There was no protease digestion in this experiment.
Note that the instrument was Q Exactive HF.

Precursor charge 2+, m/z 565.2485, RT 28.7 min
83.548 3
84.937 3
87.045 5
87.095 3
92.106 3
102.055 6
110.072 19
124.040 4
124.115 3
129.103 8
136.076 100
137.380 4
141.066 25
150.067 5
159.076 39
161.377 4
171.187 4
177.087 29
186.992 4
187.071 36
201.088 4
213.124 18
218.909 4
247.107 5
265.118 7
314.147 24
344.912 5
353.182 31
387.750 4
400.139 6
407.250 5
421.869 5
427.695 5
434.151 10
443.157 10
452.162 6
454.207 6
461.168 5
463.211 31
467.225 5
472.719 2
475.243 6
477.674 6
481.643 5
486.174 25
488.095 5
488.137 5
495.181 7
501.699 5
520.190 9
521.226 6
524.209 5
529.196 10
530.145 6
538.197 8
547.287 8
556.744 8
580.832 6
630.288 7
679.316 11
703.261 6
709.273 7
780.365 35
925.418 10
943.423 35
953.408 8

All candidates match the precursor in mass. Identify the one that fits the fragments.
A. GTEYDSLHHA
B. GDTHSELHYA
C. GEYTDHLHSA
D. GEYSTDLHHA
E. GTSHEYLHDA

The answer is C, GEYTDHLHSA.

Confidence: confident
Ions assigned: immonium E = 102.055, immonium H = 110.072, immonium Y = 136.076, a2+ = 159.076, y2+ = 177.087, b2+ = 187.071, internal YT-H2O = 247.107, internal YT = 265.118, y3+ = 314.147, y8-H2O++ = 463.211, internal TDHL = 467.225, internal HLHS = 475.243, y6+ = 679.316, y7+ = 780.365, y8-H2O+ = 925.418, y8+ = 943.423, b8+ = 953.408